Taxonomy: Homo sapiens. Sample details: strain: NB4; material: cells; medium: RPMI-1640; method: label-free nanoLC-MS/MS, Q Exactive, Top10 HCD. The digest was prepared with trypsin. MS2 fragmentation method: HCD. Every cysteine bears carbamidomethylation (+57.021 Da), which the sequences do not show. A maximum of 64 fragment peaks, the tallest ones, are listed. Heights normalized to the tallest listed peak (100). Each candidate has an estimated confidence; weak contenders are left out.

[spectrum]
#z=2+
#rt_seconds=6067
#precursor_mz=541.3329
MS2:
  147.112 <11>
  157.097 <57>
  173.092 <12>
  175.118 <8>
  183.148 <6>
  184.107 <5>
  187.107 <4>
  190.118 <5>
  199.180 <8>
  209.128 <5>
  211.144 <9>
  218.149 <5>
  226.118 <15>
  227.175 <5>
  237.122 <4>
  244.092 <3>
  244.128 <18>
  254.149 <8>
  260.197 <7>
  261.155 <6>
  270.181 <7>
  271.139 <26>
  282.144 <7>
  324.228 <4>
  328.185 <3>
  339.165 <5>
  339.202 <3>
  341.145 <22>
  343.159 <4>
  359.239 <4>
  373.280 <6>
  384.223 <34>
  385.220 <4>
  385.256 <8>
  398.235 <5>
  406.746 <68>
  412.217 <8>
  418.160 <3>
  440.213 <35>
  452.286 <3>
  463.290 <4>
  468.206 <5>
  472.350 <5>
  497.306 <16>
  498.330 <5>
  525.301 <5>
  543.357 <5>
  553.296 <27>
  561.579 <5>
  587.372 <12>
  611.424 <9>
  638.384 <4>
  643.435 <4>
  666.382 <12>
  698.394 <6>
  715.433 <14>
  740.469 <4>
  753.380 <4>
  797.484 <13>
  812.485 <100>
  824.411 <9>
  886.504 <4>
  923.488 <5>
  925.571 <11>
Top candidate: [Carbamyl]-ILPQDVILK, probability 99%
Molecular formula: C50H88N12O14; Calculated monoisotopic mass: 1080.6543 Da; Precursor error: -2.8 ppm; Intensity explained: 62%; Source protein: Probable ATP-dependent RNA helicase DDX27 (DDX27, Q96GQ7); Protein positions: 559-567; Organism: Homo sapiens; Residues whose order the peaks leave open: none
Marked peaks: 147.112 is y1, 157.097 is b1, 183.148 is internal LP-CO, 199.180 is internal IL-CO, 211.144 is internal LP, 226.118 is internal PQ, 227.175 is internal IL, 244.092 is internal QD, 260.197 is y2, 270.181 is b2, 328.185 is internal DVI, 339.202 is internal LPQ, 341.145 is internal PQD, 343.159 is internal QDV, 373.280 is y3, 398.235 is y7-NH3^2, 406.746 is y7^2, 440.213 is internal PQDV, 463.290 is y8^2, 472.350 is y4, 553.296 is internal PQDVI, 587.372 is y5, 666.382 is internal PQDVIL, 715.433 is y6, 812.485 is y7, 925.571 is y8